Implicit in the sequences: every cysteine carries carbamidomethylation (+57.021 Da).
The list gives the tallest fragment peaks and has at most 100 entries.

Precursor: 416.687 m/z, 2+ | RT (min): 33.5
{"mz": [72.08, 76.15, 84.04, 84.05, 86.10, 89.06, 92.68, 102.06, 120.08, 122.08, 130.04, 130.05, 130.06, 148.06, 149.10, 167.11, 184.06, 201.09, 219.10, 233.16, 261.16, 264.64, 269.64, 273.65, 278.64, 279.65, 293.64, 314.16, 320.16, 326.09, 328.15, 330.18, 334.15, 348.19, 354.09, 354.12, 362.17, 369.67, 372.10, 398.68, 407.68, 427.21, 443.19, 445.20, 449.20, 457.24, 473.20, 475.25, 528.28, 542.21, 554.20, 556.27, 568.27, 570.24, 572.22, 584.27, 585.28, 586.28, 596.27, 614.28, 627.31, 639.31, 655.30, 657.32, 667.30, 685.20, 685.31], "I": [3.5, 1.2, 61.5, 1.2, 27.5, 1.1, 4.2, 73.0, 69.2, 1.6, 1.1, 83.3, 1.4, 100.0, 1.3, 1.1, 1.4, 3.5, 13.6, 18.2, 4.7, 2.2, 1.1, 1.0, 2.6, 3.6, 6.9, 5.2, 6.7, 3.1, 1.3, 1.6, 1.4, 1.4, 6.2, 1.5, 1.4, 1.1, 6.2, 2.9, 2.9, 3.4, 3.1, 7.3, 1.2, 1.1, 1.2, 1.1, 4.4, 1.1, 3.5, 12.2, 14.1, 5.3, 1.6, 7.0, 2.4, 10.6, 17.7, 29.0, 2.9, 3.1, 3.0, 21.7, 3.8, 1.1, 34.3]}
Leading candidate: FISIEAE with an aluminium ion in place of three protons (+23.958 Da); the site is not settled - 90%
Precursor neutral mass: 831.359 Da
Fragment matches: 84.04 -> imm(E-H2O), 86.10 -> imm(L/I), 102.06 -> imm(E), 120.08 -> imm(F), 130.05 -> y1-H2O, 148.06 -> y1, 201.09 -> y2-H2O, 219.10 -> y2, 233.16 -> a2, 261.16 -> b2, 330.18 -> b3-H2O, 348.19 -> b3, 354.09 -> y3-H2O, 354.12 -> int(SIE(al)), 372.10 -> y3, 407.68 -> p-H2O^2, 554.20 -> y5-H2O, 572.22 -> y5, 586.28 -> a5, 596.27 -> b5-H2O, 614.28 -> b5, 657.32 -> a6, 667.30 -> b6-H2O, 685.31 -> b6

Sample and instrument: The digest was prepared with trypsin. MS/MS fragmentation: HCD.